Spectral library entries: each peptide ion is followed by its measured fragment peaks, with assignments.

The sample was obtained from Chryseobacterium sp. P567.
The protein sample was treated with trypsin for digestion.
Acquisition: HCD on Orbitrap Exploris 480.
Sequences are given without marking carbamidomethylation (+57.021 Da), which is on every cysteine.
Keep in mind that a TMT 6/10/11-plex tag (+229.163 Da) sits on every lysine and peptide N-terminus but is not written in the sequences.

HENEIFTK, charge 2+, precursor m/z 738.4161
• 110.071	0.031 = immonium H
• 136.076	0.028
• 146.524	0.041
• 158.129	0.034
• 158.137	0.029
• 159.133	0.041
• 173.149	0.048
• 175.119	0.055
• 175.156	0.081
• 176.159	0.126
• 188.159	0.082
• 202.077	0.110
• 230.170	1.000 = tag ion
• 339.234	0.152 = a(1)
• 362.206	0.034 = int. IFT
• 367.229	0.342 = b(1)
• 376.275	0.239 = y(1)
• 390.200	0.062 = int. EIF
• 432.165	0.031
• 468.276	0.054 = a(2)
• 477.323	0.246 = y(2)
• 496.271	0.259 = b(2)
• 513.298	0.030
• 518.260	0.030
• 595.232	0.031
• 610.314	0.141 = b(3)
• 612.255	0.036
• 619.306	0.046
• 624.392	0.395 = y(3)
• 651.346	0.051
• 652.350	0.080
• 659.854	0.038
• 710.384	0.034
• 711.370	0.144
• 716.402	0.074
• 729.410	0.122 = precursor-H2O(2+)
• 729.905	0.177 = precursor-NH3(2+)
• 766.375	0.090
• 824.444	0.087 = a(5)
• 848.507	0.032 = y(5)-H2O
• 852.439	0.290 = b(5)
• 858.388	0.029
• 865.442	0.097
• 866.518	0.106 = y(5)
• 959.437	0.043
• 963.534	0.034 = y(6)-NH3
• 971.516	0.043 = a(6)
• 980.559	0.281 = y(6)
• 999.508	0.170 = b(6)
• 1082.543	0.043 = b(7)-H2O
• 1087.497	0.049
• 1091.595	0.055 = y(7)-H2O
• 1100.554	0.074 = b(7)
• 1109.602	0.299 = y(7)
• 1118.569	0.074
• 1246.661	0.223
• 1247.505	0.046
• 1247.685	0.049
• 1300.678	0.113
• 1317.698	0.380
• 1318.699	0.919
• 1320.560	0.080
• 1321.732	0.137
• 1322.564	0.207
P(correct): 98%